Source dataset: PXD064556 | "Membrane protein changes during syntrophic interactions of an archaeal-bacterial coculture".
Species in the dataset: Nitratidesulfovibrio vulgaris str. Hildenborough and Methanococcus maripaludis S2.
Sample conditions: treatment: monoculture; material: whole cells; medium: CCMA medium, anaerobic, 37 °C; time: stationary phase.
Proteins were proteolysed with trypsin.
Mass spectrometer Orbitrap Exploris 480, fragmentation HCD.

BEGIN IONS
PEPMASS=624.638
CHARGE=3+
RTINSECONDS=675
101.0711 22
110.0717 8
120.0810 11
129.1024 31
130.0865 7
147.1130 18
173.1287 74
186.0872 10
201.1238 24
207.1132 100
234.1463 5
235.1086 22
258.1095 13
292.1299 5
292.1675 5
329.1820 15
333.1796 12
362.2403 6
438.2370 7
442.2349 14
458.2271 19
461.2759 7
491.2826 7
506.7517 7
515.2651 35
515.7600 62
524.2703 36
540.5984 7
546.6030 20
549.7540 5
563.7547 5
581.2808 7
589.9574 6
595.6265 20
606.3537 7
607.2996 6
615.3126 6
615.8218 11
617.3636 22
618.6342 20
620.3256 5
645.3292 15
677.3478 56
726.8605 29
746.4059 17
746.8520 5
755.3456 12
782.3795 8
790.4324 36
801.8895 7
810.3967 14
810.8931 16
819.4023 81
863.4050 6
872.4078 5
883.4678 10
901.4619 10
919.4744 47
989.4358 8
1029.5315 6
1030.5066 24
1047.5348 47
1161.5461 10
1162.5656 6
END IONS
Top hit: SFGQYKYDHEGVKGEK
Estimated confidence: 0.99
Matched intensity: 47% | Bonds covered: 12 of 15 | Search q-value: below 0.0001 | Source protein: Modulator of DNA gyrase (MMP1488, Q6LX64) | Location: 289-304 | Protein's organism: Methanococcus maripaludis
Matched peaks: imm. Q (101.07), imm. H (110.07), imm. F (120.08), y1-H2O (129.10), y1-NH3 (130.09), y1 (147.11), a2 (207.11), b2 (235.11), b3 (292.13), y3 (333.18), y8++ (442.23), y4 (461.28), y14+++ (546.60), b9++ (563.75), y10++ (581.28), y15+++ (595.63), y6 (617.36), prec-H2O+++ (618.63), y11++ (645.33), y12++ (726.86), y7 (746.41), y13-NH3++ (782.38), y14-H2O++ (810.40), y14-NH3++ (810.89), y14++ (819.40), b15++ (863.41), y8 (883.47), b8 (989.44), y10 (1161.55)